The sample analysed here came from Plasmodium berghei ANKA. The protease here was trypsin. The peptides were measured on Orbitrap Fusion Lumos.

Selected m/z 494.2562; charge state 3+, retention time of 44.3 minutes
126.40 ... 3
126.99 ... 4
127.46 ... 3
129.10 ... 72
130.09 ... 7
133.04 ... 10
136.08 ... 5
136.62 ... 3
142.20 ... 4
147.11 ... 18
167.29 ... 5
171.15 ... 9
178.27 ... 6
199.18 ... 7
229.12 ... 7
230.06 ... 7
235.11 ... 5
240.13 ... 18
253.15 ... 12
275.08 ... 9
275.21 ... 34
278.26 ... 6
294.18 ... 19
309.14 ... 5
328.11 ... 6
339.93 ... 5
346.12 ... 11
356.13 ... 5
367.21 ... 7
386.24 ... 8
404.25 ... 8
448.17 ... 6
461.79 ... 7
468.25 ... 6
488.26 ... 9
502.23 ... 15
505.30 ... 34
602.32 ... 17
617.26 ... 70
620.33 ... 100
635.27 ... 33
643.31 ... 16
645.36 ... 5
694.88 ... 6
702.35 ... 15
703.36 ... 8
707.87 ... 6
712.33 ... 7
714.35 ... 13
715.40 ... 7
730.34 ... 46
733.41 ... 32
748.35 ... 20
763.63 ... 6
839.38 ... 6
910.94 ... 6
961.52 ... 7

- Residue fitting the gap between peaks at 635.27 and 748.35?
  The gap equals 113.08 and corresponds to leucine or isoleucine (L/I), which has a residue mass of 113.08.

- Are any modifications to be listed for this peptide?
  No modifications to list.

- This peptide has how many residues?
  Number of residues: 12.

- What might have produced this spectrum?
  EDKFDILDTEKK
Match confidence: almost certain
Also possible: n/a

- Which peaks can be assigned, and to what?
  620.33 y5, 129.10 y1-H2O, 617.26 b5-H2O, 730.34 b6-H2O, 505.30 y4, 275.21 y2, 635.27 b5, 733.41 y6, 748.35 b6, 147.11 y1, 602.32 y5-H2O, 502.23 b4-H2O, 253.15 y4++, 488.26 p-H2O+++, 404.25 y3, 386.24 y3-H2O, 130.09 y1-NH3, 715.40 y6-H2O, 229.12 internal DI, 367.21 y6++, 961.52 y8

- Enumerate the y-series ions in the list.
  y1, y2, y3, y4, y5, y6 and y8.

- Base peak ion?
  m/z: 620.33 | Ion: y5 | Description: the last 5 residues (DTEKK), charge 1+